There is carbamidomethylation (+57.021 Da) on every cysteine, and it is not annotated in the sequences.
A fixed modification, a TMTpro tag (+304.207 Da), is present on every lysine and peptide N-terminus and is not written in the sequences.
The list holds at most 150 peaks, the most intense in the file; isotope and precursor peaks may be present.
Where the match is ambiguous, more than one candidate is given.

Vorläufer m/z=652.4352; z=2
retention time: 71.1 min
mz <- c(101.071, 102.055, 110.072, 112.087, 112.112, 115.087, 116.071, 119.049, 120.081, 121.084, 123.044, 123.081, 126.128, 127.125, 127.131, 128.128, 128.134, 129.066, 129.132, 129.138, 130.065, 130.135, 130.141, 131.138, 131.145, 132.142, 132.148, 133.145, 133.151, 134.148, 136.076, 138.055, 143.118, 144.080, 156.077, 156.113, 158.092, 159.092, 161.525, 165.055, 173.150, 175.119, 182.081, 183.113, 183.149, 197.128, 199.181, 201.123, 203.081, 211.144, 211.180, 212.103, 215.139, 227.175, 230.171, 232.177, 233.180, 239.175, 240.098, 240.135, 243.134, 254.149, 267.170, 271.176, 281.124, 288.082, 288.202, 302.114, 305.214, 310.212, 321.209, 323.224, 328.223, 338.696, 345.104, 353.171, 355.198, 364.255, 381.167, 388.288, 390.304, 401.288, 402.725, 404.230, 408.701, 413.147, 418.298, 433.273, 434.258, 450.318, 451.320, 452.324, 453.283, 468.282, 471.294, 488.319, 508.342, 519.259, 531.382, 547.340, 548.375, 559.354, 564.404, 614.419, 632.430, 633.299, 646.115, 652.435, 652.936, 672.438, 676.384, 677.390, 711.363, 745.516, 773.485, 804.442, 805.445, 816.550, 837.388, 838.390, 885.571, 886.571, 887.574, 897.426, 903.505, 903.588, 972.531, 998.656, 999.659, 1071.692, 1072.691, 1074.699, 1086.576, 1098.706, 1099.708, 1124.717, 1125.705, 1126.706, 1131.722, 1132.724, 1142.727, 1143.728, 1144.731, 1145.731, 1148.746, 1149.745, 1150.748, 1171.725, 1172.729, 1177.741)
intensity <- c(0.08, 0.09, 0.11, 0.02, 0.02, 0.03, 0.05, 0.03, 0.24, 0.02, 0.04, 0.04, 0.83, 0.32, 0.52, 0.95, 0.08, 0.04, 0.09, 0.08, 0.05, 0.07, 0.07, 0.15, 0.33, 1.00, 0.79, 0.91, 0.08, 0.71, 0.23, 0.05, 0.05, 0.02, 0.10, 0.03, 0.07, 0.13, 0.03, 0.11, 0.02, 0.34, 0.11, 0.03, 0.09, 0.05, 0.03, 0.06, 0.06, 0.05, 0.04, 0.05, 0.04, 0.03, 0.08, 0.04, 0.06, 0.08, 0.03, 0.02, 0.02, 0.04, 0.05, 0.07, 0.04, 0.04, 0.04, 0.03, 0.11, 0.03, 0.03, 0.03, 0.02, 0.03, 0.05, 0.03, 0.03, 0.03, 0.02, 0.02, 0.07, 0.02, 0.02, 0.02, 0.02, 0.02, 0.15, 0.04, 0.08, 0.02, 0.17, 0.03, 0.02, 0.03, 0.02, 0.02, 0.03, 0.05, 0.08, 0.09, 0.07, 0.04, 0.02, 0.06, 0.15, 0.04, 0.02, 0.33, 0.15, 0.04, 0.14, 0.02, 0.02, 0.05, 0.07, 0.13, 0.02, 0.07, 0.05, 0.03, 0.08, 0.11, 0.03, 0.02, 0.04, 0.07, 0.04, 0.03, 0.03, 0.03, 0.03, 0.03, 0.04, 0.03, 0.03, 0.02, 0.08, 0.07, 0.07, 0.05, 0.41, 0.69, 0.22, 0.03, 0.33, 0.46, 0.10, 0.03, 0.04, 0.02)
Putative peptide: LLTLASILR (secure, 99%)
Theoretical neutral mass: 1302.8560 Da; Bond coverage: 8 of 8; Neutral mass: 1302.856 Da; Order not shown by the fragments: none
Fragment annotation: 112.09 immonium R-NH3; 126.13 reporter; 127.13 reporter; 127.13 reporter; 128.13 reporter; 128.13 reporter; 129.13 reporter; 129.14 reporter; 130.14 reporter; 130.14 reporter; 131.14 reporter; 131.15 reporter; 132.14 reporter; 132.15 reporter; 133.15 reporter; 133.15 reporter; 134.15 reporter; 158.09 y1-NH3; 175.12 y1; 271.18 y2-NH3; 288.20 y2; 305.21 intact tag; 310.21 int. LTL-H2O; 328.22 int. LTL; 390.30 a1; 401.29 y3; 418.30 b1; 471.29 y4-NH3; 488.32 y4; 531.38 b2; 559.35 y5; 614.42 b3-H2O; 632.43 b3; 652.44 p 2+; 652.94 p 2+ 13C; 672.44 y6; 745.52 b4; 773.49 y7; 816.55 b5; 885.57 b6-H2O; 886.57 y8; 887.57 y8 13C; 903.59 b6; 998.66 b7-H2O; 999.66 b7-H2O 13C

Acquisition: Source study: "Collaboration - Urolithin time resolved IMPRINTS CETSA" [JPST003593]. Source species: Homo sapiens. Conditions of this sample: strain: HEK293; material: cells; fraction: 8. Protein digestion was performed with trypsin. Acquisition details: instrument Q Exactive, fragmentation HCD.